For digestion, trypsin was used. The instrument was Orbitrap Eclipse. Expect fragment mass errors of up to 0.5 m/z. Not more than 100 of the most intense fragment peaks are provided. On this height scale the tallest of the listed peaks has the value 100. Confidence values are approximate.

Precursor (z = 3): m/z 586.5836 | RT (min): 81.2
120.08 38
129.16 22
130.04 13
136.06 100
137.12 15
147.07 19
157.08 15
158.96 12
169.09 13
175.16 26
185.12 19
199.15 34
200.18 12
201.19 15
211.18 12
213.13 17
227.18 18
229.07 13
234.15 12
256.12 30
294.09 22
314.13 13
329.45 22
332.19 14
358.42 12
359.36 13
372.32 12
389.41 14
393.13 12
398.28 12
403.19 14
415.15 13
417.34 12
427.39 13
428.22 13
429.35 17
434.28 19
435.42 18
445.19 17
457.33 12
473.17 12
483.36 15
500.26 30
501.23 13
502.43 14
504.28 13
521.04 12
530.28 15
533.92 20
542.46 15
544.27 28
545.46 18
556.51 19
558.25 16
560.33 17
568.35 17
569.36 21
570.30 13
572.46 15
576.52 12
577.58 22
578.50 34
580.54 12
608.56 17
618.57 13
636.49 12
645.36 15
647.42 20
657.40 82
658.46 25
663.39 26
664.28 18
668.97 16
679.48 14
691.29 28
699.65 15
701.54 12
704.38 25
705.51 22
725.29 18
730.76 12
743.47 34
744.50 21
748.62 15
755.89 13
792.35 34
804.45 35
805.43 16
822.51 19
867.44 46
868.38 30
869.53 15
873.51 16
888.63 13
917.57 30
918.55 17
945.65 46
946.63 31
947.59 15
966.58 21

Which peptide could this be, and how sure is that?
  TDDPAYEVYC(cam)SYFK [0.99]

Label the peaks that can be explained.
147.07 [y_1] | 457.33 [y_3] | 544.27 [y_4] | 704.38 [y_5] | 867.44 [y_6] | 966.58 [y_7] | 332.19 [b_3] | 500.26 [b_5] | 663.39 [b_6] | 792.35 [b_7] | 129.16 [y_1-H2O] | 199.15 [b_2-H2O] | 314.13 [b_3-H2O] | 120.08 [imm(F)] | 136.06 [imm(Y)] | 501.23 [b_5 M+1] | 868.38 [y_6 M+1]